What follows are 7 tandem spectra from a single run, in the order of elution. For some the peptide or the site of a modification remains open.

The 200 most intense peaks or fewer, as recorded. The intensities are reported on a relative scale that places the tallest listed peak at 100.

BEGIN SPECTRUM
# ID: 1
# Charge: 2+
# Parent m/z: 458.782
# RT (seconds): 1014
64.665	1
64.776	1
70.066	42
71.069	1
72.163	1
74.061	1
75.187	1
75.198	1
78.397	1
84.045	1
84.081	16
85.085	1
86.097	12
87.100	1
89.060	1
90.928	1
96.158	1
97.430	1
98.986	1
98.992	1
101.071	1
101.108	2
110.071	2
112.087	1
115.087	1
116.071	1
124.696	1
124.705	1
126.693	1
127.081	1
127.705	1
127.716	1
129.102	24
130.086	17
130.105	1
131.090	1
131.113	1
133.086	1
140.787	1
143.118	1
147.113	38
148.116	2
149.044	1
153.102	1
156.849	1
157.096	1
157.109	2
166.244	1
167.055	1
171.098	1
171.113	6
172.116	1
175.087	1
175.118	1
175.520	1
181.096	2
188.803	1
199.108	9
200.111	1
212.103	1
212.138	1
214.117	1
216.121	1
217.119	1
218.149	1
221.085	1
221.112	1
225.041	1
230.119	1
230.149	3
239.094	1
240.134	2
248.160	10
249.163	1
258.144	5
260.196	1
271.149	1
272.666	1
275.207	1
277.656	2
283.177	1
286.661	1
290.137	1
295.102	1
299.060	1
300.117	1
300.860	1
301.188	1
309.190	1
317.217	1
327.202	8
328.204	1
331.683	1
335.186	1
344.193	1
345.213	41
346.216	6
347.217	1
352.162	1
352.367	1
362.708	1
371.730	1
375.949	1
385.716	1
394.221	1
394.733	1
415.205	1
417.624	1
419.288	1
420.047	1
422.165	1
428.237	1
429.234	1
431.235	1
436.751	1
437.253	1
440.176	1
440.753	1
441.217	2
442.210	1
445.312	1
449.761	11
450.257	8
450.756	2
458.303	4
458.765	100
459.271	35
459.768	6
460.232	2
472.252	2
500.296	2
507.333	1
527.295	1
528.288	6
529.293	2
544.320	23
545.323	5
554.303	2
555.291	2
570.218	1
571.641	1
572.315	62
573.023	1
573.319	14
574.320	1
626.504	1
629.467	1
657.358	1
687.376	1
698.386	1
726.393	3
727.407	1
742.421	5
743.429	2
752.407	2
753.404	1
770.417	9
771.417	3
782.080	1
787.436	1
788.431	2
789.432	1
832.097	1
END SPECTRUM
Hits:
1. RLSDKGLK (prob. 80%)
2. none of these (prob. 20%)
Fragment annotation:
84.081	immonium K-NH3
85.085	immonium K-NH3 isotope
86.097	immonium L/I
87.100	immonium L/I isotope
101.108	immonium K
112.087	immonium R-NH3
129.102	y1-H2O
130.086	y1-NH3
130.105	y1-H2O isotope
131.090	y1-NH3 isotope
147.113	y1
148.116	y1 isotope
260.196	y2
317.217	y3
371.730	y7-H2O++
445.312	y4
472.252	b4
657.358	b6

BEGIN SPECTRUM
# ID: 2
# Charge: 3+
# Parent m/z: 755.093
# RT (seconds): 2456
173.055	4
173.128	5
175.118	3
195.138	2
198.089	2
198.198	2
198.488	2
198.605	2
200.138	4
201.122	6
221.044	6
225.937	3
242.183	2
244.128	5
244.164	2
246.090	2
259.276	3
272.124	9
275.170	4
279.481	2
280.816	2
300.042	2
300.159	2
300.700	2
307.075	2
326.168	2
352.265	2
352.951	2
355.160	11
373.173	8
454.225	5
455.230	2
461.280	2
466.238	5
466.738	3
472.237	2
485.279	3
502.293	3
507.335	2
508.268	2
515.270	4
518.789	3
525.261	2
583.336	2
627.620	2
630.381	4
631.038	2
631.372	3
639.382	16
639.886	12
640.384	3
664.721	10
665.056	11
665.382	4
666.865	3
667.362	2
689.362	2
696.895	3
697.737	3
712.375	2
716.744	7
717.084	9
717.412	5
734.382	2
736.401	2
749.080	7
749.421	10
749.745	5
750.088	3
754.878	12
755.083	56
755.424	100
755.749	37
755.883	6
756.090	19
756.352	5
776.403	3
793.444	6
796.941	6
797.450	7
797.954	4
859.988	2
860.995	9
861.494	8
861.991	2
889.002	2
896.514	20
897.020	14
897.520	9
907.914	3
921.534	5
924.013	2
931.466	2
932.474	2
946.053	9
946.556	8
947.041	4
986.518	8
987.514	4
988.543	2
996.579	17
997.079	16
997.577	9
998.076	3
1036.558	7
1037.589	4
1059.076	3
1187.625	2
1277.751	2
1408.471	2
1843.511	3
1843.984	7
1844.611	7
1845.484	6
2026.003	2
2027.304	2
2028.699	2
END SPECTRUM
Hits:
1. DGVTVAVISGEALGIKSKVYTR (prob. 90%)
Explained intensity: 33% | Protein: Pirin (PIR, O00625) | Protein's organism: Homo sapiens
Fragment annotation:
173.055	b2
175.118	y1
244.128	a3
272.124	b3
355.160	b4-H2O
373.173	b4
454.225	b5-H2O
455.230	b5-H2O isotope
472.237	b5
525.261	b6-H2O
664.721	y19+++
665.056	y19+++ isotope
716.744	y21+++
717.084	y21+++ isotope
717.412	y21+++ 2nd isotope
736.401	y6-NH3
749.080	prec-H2O+++
749.421	prec-H2O+++ isotope
860.995	y16++
861.494	y16++ isotope
861.991	y16++ 2nd isotope
896.514	y17++
897.020	y17++ isotope
897.520	y17++ 2nd isotope
946.053	y18++
946.556	y18++ isotope
996.579	y19++
997.079	y19++ isotope
997.577	y19++ 2nd isotope
998.076	y19++ 3rd isotope
1036.558	b21-NH3++
1037.589	y20-NH3++

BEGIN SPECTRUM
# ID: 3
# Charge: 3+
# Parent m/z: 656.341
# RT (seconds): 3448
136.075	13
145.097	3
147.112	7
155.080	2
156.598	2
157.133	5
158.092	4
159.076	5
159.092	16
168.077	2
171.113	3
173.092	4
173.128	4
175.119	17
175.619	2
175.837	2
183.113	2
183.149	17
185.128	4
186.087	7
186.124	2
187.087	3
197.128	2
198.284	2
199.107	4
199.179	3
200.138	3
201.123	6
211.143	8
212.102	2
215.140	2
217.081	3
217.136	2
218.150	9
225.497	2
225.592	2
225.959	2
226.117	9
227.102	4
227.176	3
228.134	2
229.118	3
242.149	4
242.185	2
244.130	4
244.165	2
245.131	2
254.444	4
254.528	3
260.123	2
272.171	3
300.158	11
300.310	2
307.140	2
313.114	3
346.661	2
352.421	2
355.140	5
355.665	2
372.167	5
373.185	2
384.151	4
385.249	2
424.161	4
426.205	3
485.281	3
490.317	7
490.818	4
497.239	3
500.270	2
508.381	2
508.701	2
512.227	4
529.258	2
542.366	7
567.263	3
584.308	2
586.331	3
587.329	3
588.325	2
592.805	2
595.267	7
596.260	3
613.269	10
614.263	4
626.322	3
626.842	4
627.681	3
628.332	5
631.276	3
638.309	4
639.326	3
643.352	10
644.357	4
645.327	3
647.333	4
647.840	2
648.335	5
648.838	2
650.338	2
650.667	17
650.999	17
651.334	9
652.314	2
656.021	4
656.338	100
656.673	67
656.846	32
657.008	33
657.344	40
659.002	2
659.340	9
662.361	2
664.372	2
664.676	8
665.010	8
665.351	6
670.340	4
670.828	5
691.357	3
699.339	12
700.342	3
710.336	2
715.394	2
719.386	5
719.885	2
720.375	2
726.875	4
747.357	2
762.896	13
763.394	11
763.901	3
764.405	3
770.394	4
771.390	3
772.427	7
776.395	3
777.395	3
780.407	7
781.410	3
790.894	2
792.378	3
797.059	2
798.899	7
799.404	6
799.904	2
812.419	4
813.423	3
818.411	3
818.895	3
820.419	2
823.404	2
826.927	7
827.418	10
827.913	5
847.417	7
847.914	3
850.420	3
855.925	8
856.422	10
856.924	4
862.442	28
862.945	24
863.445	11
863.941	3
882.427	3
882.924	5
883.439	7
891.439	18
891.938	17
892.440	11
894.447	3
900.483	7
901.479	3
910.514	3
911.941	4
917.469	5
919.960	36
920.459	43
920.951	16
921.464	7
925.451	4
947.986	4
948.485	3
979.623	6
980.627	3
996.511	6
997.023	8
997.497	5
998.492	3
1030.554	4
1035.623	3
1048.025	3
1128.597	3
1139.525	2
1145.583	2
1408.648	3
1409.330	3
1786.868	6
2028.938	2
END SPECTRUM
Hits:
1. KDAQSNAARDFVNYLVR (prob. 99%)
Explained intensity: 43% | Protein: ATP-dependent RNA helicase A (DHX9, Q08211) | Protein's organism: Homo sapiens
Fragment annotation:
136.075	immonium Y
158.092	y1-NH3
175.119	y1
226.117	b2-H2O
227.102	b2-NH3
244.130	b2
529.258	b10++
626.842	y10++
650.338	prec-H2O+++
650.667	prec-NH3+++
650.999	prec-NH3+++ isotope
651.334	prec-NH3+++ 2nd isotope
656.338	prec+++
656.673	prec+++ isotope
657.008	prec+++ 2nd isotope
657.344	prec+++ 3rd isotope
662.361	y11++
664.372	y5
719.386	y12++
719.885	y12++ isotope
762.896	y13++
763.394	y13++ isotope
763.901	y13++ 2nd isotope
764.405	y13++ 3rd isotope
818.411	y14-NH3++
826.927	y14++
847.417	b15++
847.914	b15++ isotope
862.442	y15++
862.945	y15++ isotope
863.445	y15++ 2nd isotope
863.941	y15++ 3rd isotope
910.514	y7
919.960	y16++
920.459	y16++ isotope
925.451	b9-NH3

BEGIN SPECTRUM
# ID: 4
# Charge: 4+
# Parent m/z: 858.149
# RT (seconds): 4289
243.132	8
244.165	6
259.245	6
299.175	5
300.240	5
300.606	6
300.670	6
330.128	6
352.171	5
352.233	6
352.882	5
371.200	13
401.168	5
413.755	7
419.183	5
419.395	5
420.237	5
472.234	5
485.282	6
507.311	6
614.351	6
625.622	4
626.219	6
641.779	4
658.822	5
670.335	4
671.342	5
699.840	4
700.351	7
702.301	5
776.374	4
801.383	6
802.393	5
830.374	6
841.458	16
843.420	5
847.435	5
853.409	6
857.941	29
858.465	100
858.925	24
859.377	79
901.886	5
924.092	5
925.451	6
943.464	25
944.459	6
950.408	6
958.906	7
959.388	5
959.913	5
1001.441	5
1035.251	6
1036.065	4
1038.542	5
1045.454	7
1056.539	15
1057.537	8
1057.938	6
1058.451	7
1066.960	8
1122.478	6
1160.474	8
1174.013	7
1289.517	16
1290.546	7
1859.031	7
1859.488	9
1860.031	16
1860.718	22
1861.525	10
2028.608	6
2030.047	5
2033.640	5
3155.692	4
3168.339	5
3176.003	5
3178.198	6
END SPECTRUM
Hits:
1. LKTAAEAEEILENTNGDDLIEDDEMEGISHK (prob. 90%)
Explained intensity: 22% | Protein: HEAT repeat-containing protein 3 (HEATR3, Q7Z4Q2) | Protein's organism: Homo sapiens
Fragment annotation:
330.128	int EAE
371.200	y3
472.234	b9++
614.351	b6
670.335	y6
801.383	y7
802.393	y7 isotope
901.886	y16++
925.451	b9-H2O
943.464	b9
944.459	b9 isotope
958.906	y17++
1038.542	b10-H2O
1045.454	y9
1056.539	b10
1057.537	b10 isotope
1057.938	y19-NH3++
1160.474	y10
1289.517	y11

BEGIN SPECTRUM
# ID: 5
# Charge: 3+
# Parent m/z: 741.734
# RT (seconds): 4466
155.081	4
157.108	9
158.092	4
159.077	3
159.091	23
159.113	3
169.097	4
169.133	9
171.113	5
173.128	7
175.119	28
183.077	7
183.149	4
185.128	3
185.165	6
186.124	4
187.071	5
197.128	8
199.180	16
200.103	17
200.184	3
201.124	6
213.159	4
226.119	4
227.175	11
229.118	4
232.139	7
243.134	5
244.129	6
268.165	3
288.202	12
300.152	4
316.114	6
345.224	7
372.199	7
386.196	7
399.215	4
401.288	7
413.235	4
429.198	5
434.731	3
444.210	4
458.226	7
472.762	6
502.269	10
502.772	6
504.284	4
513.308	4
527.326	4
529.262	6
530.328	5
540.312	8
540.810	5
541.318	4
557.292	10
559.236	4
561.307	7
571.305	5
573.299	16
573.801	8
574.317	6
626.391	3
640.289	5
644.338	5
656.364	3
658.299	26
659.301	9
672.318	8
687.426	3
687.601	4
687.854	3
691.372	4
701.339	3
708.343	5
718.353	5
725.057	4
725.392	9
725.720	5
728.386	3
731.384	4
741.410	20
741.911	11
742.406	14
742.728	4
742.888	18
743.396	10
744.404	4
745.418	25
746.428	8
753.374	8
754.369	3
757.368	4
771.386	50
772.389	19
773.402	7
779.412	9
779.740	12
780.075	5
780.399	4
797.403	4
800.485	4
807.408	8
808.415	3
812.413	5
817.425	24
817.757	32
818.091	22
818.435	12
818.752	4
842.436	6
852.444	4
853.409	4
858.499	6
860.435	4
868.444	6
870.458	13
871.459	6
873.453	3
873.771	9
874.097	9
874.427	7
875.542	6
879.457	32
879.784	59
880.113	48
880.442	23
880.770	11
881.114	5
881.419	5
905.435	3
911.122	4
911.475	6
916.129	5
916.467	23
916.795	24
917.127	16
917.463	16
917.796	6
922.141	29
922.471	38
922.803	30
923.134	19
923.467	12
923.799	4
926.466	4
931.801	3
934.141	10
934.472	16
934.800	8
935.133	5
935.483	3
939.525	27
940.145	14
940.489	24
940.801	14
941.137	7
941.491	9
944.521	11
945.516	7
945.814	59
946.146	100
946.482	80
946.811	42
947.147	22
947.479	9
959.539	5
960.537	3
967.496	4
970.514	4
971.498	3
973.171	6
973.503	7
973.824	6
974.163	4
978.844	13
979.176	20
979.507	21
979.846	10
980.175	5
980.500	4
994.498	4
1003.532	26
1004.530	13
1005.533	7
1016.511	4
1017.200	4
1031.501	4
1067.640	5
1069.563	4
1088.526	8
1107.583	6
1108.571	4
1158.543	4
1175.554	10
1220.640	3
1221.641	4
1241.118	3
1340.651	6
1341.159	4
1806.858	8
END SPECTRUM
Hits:
1. ILGKEFQQYLPVVM[Oxidation]GPLM[Oxidation]K (prob. 90%)
Explained intensity: 7% | Protein: Importin-5 (IPO5, O00410) | Protein's organism: Homo sapiens
Fragment annotation:
199.180	a2
200.184	a2 isotope
227.175	b2
472.762	b8++
502.269	y9++
502.772	y9++ isotope
504.284	y4
561.307	y5
708.343	y6
807.408	y7
808.415	y7 isotope
944.521	b8
945.516	b8 isotope
970.514	y16++
1003.532	y9
1004.530	y9 isotope
1005.533	y9 2nd isotope
1107.583	b9

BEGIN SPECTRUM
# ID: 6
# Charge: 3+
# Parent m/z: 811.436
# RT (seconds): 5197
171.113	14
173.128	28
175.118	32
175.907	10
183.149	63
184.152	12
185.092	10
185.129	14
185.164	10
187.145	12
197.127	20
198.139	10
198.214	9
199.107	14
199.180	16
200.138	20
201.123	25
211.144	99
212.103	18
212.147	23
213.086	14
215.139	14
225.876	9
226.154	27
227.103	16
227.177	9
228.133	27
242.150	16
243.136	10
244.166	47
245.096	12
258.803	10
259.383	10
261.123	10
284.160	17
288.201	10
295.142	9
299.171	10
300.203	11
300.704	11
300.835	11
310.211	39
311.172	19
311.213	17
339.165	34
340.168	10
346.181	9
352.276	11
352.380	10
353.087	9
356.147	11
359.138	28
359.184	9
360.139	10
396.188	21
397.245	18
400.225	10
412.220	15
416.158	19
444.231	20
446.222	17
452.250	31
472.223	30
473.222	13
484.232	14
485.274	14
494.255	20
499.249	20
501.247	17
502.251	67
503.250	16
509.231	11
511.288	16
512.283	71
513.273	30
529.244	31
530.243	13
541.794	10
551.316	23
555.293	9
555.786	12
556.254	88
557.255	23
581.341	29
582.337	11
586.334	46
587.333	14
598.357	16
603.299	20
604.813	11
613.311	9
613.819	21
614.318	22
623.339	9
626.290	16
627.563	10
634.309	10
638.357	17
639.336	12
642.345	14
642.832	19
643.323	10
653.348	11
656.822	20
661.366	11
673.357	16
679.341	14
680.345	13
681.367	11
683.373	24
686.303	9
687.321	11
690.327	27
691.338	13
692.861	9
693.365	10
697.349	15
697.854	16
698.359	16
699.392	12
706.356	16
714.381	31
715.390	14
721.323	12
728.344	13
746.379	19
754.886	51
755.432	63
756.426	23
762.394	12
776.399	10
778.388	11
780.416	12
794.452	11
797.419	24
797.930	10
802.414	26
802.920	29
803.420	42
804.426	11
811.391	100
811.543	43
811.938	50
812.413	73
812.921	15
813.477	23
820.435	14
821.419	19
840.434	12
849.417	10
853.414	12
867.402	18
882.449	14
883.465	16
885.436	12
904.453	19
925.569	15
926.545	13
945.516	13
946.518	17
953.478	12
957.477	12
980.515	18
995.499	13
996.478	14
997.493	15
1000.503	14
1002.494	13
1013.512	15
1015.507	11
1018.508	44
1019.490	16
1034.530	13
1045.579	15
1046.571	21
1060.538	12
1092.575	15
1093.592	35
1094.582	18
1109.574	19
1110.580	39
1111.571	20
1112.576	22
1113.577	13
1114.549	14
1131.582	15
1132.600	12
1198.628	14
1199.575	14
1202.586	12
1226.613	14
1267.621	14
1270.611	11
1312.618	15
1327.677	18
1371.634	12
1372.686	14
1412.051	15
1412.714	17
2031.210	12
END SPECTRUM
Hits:
1. GLGKEITLLM[Oxidation]QTLNTLSTPEEK (prob. 99%)
Explained intensity: 13% | Protein: Alpha-taxilin (TXLNA, P40222) | Protein's organism: Homo sapiens
Fragment annotation:
171.113	b2
200.138	a3
228.133	b3
243.136	b5++
484.232	y4-H2O
485.274	b5
501.247	y9-NH3++
502.251	y4
581.341	b6-NH3
598.357	b6
603.299	y5
642.345	b12-H2O++
690.327	y6
699.392	b7
756.426	b14-NH3++
803.420	y7
804.426	y7 isotope
904.453	y8
925.569	b9
1000.503	y9-H2O
1018.508	y9
1094.582	y19-NH3++
1114.549	y10-NH3
1131.582	y10

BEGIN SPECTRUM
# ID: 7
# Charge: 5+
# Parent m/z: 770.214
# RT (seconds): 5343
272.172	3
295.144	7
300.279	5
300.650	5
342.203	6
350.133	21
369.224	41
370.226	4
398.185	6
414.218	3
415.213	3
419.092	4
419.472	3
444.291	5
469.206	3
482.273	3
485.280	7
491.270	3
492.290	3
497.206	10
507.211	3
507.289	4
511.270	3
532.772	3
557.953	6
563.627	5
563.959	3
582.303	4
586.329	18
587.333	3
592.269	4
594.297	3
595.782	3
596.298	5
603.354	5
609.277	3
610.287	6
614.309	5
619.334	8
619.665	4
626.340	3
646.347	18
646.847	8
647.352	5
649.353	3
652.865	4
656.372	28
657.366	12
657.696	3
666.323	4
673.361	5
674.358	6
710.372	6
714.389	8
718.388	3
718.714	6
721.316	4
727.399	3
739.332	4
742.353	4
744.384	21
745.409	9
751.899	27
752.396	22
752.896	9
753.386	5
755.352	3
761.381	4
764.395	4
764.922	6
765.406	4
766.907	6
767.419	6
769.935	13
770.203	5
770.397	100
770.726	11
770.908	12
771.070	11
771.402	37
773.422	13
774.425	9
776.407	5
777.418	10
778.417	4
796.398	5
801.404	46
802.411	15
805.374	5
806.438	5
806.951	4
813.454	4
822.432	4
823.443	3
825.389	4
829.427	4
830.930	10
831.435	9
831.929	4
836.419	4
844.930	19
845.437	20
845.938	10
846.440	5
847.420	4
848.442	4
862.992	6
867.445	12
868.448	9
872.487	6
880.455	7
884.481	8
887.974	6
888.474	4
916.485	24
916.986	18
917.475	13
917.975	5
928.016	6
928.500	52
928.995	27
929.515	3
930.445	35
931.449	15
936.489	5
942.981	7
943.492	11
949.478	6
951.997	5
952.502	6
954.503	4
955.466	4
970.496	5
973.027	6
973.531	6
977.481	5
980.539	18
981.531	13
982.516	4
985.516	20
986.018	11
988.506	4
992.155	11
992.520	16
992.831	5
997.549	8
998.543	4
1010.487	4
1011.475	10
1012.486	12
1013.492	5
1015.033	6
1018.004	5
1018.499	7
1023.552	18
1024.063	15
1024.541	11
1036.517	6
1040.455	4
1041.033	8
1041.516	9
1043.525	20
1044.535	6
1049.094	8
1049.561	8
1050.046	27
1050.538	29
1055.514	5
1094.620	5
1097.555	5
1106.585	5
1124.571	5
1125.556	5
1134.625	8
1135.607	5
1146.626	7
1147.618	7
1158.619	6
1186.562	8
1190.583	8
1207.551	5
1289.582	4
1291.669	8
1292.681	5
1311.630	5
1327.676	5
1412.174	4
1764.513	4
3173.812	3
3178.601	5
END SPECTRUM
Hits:
1. IELFGRPHNVQPNWITLGNQLDGIHLLDPDVVAR (prob. 90%)
Explained intensity: 29% | Protein: N(6)-adenosine-methyltransferase catalytic subunit METTL3 (METTL3, Q86U44) | Protein's organism: Homo sapiens
Fragment annotation:
342.203	int LLD
398.185	int PNW
444.291	y4
485.280	b4-H2O
563.627	b14+++
563.959	b14+++ isotope
646.347	b11++
646.847	b11++ isotope
647.352	b11++ 2nd isotope
652.865	y12++
656.372	y6
710.372	y13++
751.899	b13++
752.396	b13++ isotope
752.896	b13++ 2nd isotope
753.386	y7-H2O
813.454	b7
822.432	y15-NH3++
836.419	b14-NH3++
844.930	b14++
845.437	b14++ isotope
845.938	b14++ 2nd isotope
846.440	b14++ 3rd isotope
848.442	b22+++
867.445	b23+++
884.481	y8
887.974	y16++
888.474	y16++ isotope
916.485	y17++
916.986	y17++ isotope
928.500	y25+++
942.981	b16-H2O++
943.492	b16-NH3++
951.997	b16++
952.502	b16++ isotope
973.027	y18++
973.531	y18++ isotope
980.539	y9-NH3
988.506	b26+++
997.549	y9
1015.033	y19-NH3++
1023.552	y19++
1024.063	y19++ isotope
1134.625	y10
1291.669	b11
1292.681	b11 isotope

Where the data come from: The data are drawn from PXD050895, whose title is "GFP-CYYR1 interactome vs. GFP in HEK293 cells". Species sampled: Homo sapiens. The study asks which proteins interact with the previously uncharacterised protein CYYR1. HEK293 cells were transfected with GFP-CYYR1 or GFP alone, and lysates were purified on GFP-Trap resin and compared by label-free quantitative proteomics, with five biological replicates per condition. The protease used was trypsin. MS/MS on Q Exactive HF-X, fragmentation by HCD.